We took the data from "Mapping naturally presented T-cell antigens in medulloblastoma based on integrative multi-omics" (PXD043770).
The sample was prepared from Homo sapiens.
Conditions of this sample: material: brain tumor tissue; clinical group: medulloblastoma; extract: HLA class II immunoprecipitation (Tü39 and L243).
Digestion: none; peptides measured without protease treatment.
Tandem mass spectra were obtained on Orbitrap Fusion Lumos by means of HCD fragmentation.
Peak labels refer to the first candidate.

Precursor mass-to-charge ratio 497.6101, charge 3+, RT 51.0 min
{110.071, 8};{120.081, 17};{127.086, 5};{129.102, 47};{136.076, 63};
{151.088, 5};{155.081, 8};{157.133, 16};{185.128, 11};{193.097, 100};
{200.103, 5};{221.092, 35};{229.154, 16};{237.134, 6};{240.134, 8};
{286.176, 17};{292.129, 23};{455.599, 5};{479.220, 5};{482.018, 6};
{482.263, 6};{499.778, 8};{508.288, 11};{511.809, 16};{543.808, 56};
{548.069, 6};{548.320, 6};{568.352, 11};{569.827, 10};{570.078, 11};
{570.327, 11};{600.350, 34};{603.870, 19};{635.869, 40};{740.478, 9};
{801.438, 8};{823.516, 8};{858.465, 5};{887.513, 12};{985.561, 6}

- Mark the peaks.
  GP-CO internal (127.086), imm(Y) (136.076), GP internal (155.081), AL-CO internal (157.133), AL internal (185.128), a2 (193.097), AQ internal (200.103), b2 (221.092), y2 (229.154), y3 (286.176), b3 (292.129), y9-NH3²⁺ (499.778), y9²⁺ (508.288), y10-CH4SO²⁺ (511.809), y10²⁺ (543.808), y11-CH4SO²⁺ (568.352), y11²⁺ (600.350), y12-CH4SO²⁺ (603.870), y12²⁺ (635.869), y7 (740.478), y8-CH4SO (823.516), y8 (887.513)

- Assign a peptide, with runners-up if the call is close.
  GYALAQM[Oxidation]GRLKGPL, 0.99

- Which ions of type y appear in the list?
  y2, y3, y7, y8, y9, y10, y11 and y12.

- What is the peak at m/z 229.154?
  It is y2 at m/z 229.154: the last 2 residues (PL), charge 1+.